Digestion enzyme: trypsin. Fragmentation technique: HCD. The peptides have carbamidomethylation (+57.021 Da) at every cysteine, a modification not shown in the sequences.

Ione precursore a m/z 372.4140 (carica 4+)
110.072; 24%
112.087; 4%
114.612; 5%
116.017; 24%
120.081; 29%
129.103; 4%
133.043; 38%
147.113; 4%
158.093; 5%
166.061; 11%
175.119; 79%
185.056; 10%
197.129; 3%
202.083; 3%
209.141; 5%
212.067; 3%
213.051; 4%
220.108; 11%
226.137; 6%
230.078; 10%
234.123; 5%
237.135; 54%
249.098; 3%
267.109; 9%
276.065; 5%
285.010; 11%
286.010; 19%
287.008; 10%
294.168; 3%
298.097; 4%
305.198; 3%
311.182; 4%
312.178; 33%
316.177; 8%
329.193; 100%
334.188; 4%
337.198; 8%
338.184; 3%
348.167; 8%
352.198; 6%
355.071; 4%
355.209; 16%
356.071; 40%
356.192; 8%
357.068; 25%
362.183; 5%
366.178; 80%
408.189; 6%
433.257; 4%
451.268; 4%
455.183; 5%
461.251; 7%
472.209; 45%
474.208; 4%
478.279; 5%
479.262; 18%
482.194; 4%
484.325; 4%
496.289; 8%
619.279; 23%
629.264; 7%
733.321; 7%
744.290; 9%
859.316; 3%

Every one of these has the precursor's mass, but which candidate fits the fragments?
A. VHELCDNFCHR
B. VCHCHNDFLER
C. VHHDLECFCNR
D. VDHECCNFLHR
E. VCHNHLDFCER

A

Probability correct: 99%
Fragment matches:
- 110.072: imm(H)
- 112.087: imm(R-NH3)
- 120.081: imm(F)
- 133.043: imm(C(cam))
- 158.093: y1-NH3
- 175.119: y1
- 202.083: int. DN-CO
- 209.141: a2
- 230.078: int. DN
- 237.135: b2
- 249.098: int. HE-H2O
- 267.109: int. HE
- 276.065: int. CD
- 294.168: y2-H2O
- 298.097: int. CH
- 312.178: y2
- 338.184: a3
- 348.167: b3-H2O
- 366.178: b3
- 451.268: a4
- 455.183: y3-NH3
- 461.251: b4-H2O
- 472.209: y3
- 479.262: b4
- 619.279: y4
- 733.321: y5